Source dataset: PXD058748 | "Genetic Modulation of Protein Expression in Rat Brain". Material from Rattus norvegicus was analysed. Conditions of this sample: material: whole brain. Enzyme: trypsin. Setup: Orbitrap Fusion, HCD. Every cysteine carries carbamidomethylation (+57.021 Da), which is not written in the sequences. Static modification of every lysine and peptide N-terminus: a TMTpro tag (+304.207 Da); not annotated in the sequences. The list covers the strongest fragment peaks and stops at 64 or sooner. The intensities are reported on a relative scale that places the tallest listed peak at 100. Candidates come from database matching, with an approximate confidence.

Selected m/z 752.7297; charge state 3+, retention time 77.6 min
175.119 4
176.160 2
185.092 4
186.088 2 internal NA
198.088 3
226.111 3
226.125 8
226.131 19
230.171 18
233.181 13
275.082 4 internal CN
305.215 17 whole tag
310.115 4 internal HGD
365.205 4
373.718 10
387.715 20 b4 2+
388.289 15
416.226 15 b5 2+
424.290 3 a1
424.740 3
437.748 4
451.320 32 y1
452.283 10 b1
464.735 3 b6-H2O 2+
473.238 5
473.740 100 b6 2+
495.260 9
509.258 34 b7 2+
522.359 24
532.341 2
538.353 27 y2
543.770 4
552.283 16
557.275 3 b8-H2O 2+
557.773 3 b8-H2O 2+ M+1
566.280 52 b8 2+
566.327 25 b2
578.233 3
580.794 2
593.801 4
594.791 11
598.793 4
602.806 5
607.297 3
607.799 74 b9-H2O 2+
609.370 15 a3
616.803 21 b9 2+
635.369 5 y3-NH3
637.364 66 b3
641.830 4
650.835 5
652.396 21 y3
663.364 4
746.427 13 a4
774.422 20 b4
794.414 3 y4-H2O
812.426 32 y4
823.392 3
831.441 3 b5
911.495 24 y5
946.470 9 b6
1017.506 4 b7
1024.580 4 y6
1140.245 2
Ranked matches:
1. FNAHGDANTIVCNSK: near certain
PTMs: only the fixed ones; Intensity explained: 75%; Cleavages seen: 14 of 14; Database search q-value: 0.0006; From protein: Galectin-1 (Lgals1, P11762); Measured neutral mass: 2255.167 Da